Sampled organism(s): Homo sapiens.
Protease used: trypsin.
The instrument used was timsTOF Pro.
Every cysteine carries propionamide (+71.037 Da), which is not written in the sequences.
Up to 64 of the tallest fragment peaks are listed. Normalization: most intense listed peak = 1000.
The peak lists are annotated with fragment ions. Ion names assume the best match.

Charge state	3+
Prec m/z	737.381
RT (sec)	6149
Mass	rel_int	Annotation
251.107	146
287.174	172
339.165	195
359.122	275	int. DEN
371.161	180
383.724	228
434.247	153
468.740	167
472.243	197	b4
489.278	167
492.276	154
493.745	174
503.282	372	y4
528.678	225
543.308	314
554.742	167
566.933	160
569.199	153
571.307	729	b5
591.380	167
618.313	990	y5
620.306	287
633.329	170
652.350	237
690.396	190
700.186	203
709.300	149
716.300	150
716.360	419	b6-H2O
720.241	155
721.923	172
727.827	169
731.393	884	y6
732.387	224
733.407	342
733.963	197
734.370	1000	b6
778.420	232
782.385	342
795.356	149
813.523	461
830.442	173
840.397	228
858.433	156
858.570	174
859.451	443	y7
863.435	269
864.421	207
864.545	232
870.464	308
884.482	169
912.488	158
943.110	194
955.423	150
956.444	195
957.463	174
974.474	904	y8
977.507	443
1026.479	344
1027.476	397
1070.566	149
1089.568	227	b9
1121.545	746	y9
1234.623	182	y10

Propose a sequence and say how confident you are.
  TLQEVYIELFDQIDENLK (99%)

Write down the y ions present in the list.
y4, y5, y6, y7, y8, y9 and y10.